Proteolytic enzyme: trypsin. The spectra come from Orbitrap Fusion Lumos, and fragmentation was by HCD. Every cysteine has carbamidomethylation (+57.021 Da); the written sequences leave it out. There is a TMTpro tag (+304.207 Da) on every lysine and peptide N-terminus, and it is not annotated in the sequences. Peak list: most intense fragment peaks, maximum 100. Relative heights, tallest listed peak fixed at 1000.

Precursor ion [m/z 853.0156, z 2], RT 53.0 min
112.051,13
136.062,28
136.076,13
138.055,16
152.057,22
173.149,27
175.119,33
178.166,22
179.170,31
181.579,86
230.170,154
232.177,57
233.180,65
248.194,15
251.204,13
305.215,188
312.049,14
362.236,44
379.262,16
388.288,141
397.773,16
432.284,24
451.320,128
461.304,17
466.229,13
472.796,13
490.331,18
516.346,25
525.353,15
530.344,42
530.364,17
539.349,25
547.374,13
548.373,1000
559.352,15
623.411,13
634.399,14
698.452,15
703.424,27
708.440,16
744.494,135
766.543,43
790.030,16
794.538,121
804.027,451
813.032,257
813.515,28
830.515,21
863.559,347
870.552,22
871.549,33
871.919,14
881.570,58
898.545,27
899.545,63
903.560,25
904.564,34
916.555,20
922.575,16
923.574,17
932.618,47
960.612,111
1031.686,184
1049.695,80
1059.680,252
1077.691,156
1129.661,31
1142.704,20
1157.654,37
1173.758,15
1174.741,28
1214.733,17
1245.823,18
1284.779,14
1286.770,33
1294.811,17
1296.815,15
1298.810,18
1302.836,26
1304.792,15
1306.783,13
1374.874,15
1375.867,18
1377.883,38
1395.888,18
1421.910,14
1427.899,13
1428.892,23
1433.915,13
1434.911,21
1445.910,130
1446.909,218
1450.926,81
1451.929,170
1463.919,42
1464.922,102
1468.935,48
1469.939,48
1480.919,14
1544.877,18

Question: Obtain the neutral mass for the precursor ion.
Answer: Multiplying (m/z − 1.00728) by 2 gives a neutral mass of 1704.017 Da.

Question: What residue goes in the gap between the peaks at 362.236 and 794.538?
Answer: Between the peaks lies a gap of 432.302, matching lysine (K) with a TMTpro tag, for which the residue mass is 432.302.

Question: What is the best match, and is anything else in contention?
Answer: GKS(ph)PVPK, confident

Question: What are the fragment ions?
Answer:
548.373,y2
804.027,precursor-H3PO4 2+
863.559,b3-H3PO4
1059.680,b5-H3PO4
305.215,whole tag
744.494,y4
451.320,y1
794.538,b2
960.612,b4-H3PO4
362.236,b1
766.543,a2
530.344,b5-H3PO4 2+
1157.654,b5
1129.661,a5
813.515,y5-H3PO4
1245.823,y6-H3PO4
530.364,y2-H2O
623.411,y6-H3PO4 2+

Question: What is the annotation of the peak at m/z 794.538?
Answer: That's b2 at m/z 794.538, in other words the first 2 residues (GK), charge 1+.

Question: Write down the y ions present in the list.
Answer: y1, y2 and y4.